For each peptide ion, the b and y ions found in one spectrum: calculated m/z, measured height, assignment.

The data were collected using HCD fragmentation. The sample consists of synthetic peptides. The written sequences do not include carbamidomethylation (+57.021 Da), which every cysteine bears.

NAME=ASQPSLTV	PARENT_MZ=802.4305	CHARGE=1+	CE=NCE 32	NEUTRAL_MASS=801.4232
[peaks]
159.08 / 0.02 [b2], 219.13 / 0.12 [y2], 287.14 / 0.09 [b3], 332.22 / 0.06 [y3], 384.19 / 0.04 [b4], 419.25 / 0.03 [y4], 471.22 / 0.05 [b5], 516.30 / 1.00 [y5], 584.30 / 0.07 [b6], 644.36 / 0.03 [y6],
685.35 / 0.06 [b7]
END

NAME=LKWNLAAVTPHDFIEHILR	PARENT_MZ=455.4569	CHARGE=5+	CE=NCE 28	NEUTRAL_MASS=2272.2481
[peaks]
175.12 / 0.07 [y1], 242.19 / 0.05 [b2], 269.68 / 0.12 [y4++], 271.66 / 0.01 [b4++], 288.20 / 0.11 [y2], 328.20 / 0.05 [b5++], 334.20 / 0.02 [y5++], 390.74 / 0.02 [y6++], 393.88 / 0.32 [y9+++], 401.29 / 0.16 [y3],
426.23 / 0.61 [y10+++], 428.27 / 0.04 [b3], 459.91 / 0.27 [y11+++], 464.27 / 0.05 [y7++], 492.94 / 0.08 [y12+++], 516.62 / 0.14 [y13+++], 521.79 / 0.11 [y8++], 538.35 / 0.18 [y4], 540.29 / 0.06 [y14+++], 542.31 / 0.21 [b4],
590.32 / 0.83 [y9++], 638.84 / 1.00 [y10++], 655.39 / 0.13 [b5], 667.39 / 0.18 [y5], 689.37 / 0.31 [y11++], 726.43 / 0.03 [b6], 738.90 / 0.10 [y12++], 774.42 / 0.05 [y13++], 780.47 / 0.09 [y6], 809.94 / 0.02 [y14++],
927.54 / 0.14 [y7], 1042.57 / 0.23 [y8], 1179.63 / 0.04 [y9], 1276.68 / 0.01 [y10]
END

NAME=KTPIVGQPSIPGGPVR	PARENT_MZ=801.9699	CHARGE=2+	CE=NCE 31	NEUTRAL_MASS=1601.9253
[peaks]
175.12 / 0.05 [y1], 230.15 / 0.08 [b2], 327.20 / 0.02 [b3], 371.24 / 0.02 [y3], 428.26 / 0.01 [y4], 440.29 / 0.04 [b4], 485.28 / 0.03 [y5], 539.36 / 0.07 [b5], 582.34 / 0.47 [y6], 687.40 / 0.50 [y14++],
695.42 / 0.03 [y7], 724.44 / 0.10 [b7], 737.92 / 0.05 [y15++], 782.45 / 0.05 [y8], 879.50 / 1.00 [y9], 1007.56 / 0.09 [y10], 1021.60 / 0.03 [b10], 1064.58 / 0.54 [y11], 1163.65 / 0.29 [y12], 1276.74 / 0.03 [y13],
1373.79 / 0.15 [y14], 1474.84 / 0.02 [y15]
END